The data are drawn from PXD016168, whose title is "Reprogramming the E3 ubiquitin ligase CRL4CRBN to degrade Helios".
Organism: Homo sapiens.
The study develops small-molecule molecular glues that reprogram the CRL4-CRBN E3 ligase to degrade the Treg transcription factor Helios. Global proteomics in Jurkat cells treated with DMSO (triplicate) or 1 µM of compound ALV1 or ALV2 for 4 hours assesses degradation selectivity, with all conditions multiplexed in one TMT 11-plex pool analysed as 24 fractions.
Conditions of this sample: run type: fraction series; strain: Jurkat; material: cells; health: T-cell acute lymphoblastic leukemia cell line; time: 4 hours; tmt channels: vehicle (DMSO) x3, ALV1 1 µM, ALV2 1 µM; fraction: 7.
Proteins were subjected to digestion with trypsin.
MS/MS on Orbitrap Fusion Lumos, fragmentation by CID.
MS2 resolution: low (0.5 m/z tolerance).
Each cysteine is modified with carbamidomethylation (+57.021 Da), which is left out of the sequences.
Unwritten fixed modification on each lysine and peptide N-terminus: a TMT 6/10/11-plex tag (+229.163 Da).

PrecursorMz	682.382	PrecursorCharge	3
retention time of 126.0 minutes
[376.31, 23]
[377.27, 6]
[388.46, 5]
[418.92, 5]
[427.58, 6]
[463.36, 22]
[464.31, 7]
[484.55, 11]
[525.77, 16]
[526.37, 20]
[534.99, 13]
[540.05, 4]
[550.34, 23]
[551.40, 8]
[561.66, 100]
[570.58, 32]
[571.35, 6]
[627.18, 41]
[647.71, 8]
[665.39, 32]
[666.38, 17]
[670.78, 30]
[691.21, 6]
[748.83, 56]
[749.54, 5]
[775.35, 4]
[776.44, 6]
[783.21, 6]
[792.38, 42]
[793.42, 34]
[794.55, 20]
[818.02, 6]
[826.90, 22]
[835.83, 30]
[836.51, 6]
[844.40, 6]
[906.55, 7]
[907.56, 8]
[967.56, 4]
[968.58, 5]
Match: HSVDSVLTALQDSSK (very high)
Calculated monoisotopic mass: 2044.1206 Da; Matched intensity: 69%; From protein: BEN domain-containing protein 3 (BEND3, Q5T5X7); Order not fixed by the main ion series: H1-L7
Assigned peaks:
  748.83 b_12++
  792.38 b_13++
  627.18 b_10++
  793.42 y_5
  665.39 y_4
  570.58 b_9++
  835.83 b_14++
  376.31 y_1
  550.34 y_3
  826.90 b_14-NH3++ or b_14-H2O++
  463.36 y_2
  794.55 y_5 isotope
  666.38 y_4 isotope
  525.77 b_8-H2O++
  534.99 b_8++
  484.55 b_7++
  551.40 y_3 isotope
  906.55 y_6
  464.31 y_2 isotope
  836.51 b_6-H2O
  377.27 y_1 isotope
  776.44 y_5-NH3
  967.56 b_7
  540.05 y_8++
  775.35 y_5-H2O